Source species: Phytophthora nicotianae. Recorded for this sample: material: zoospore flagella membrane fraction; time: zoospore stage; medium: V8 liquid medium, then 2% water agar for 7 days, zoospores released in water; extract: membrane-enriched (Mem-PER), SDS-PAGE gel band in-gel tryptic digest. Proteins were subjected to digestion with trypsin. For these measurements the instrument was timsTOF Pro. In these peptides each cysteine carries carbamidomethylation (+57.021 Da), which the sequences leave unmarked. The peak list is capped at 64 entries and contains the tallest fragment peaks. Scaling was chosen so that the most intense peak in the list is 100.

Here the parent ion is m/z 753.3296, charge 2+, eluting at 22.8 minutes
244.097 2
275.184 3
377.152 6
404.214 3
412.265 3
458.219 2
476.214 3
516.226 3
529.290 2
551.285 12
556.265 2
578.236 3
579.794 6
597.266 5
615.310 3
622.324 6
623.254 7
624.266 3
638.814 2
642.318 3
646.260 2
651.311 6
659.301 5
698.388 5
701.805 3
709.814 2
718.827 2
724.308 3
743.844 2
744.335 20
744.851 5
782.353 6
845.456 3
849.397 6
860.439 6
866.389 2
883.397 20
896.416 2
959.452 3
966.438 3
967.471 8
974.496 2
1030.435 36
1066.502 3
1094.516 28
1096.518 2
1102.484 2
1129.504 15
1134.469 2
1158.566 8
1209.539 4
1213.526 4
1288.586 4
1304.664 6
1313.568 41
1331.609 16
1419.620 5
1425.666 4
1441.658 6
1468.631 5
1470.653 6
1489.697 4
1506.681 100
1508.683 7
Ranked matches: {"SSW(ox)VM(ox)TCAFEQK": "70%"}
Peak annotations:
244.097 2 unassigned
275.184 3 unassigned
377.152 6 b3
404.214 3 y3
412.265 3 unassigned
458.219 2 unassigned
476.214 3 b4
516.226 3 unassigned
529.290 2 unassigned
551.285 12 y4
556.265 2 unassigned
578.236 3 unassigned
579.794 6 unassigned
597.266 5 unassigned
615.310 3 unassigned
622.324 6 y5
623.254 7 b5
624.266 3 unassigned
638.814 2 unassigned
642.318 3 unassigned
646.260 2 unassigned
651.311 6 unassigned
659.301 5 unassigned
698.388 5 unassigned
701.805 3 unassigned
709.814 2 y11++
718.827 2 unassigned
724.308 3 b6
743.844 2 unassigned
744.335 20 unassigned
744.851 5 unassigned
782.353 6 y6
845.456 3 unassigned
849.397 6 unassigned
860.439 6 unassigned
866.389 2 unassigned
883.397 20 y7
896.416 2 unassigned
959.452 3 unassigned
966.438 3 y8-CH4SO
967.471 8 unassigned
974.496 2 unassigned
1030.435 36 y8
1066.502 3 unassigned
1094.516 28 unassigned
1096.518 2 unassigned
1102.484 2 unassigned
1129.504 15 y9
1134.469 2 unassigned
1158.566 8 unassigned
1209.539 4 unassigned
1213.526 4 unassigned
1288.586 4 unassigned
1304.664 6 unassigned
1313.568 41 y10-H2O
1331.609 16 unassigned
1419.620 5 unassigned
1425.666 4 unassigned
1441.658 6 unassigned
1468.631 5 unassigned
1470.653 6 unassigned
1489.697 4 unassigned
1506.681 100 unassigned
1508.683 7 unassigned